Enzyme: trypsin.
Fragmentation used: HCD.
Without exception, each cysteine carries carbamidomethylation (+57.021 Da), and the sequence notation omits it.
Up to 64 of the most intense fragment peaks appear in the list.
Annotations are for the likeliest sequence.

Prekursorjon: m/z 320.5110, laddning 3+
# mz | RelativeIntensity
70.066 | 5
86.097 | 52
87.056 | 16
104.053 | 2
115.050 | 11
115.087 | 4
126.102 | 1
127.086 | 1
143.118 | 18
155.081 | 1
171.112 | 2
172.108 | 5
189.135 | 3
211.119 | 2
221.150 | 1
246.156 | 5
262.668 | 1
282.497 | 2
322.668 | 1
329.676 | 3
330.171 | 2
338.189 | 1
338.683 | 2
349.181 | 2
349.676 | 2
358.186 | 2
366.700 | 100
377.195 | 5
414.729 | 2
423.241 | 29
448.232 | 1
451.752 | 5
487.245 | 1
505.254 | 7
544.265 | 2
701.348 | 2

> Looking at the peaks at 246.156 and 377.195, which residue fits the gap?
The observed gap, 131.039, agrees with the residue mass of methionine (M), 131.040.

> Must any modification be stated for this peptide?
Yes, as follows: methylation on R5 and methylation on R10.

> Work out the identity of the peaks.
* 189.14 = y1 +R(+14.02)
* 246.16 = y2 +G
* 377.20 = y3 +M
* 448.23 = y4 +A
* 505.25 = y5 +G
* 338.19 = y6^2+ +R(+14.02)
* 366.70 = y7^2+ +G
* 423.24 = y8^2+ +L
* 282.50 = y8^3+
* 451.75 = y9^2+ +G
* 115.05 = b2 +GG
* 172.11 = y1-NH3
* 329.68 = y6-NH3^2+
* 358.19 = y7-NH3^2+
* 414.73 = y8-NH3^2+
* 87.06 = a2
* 143.12 = int. GL-CO
* 171.11 = int. GL
* 86.10 = imm. L/I
* 104.05 = imm. M

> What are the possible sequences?
GGLGR(+14.02)GAMGR(+14.02), 90%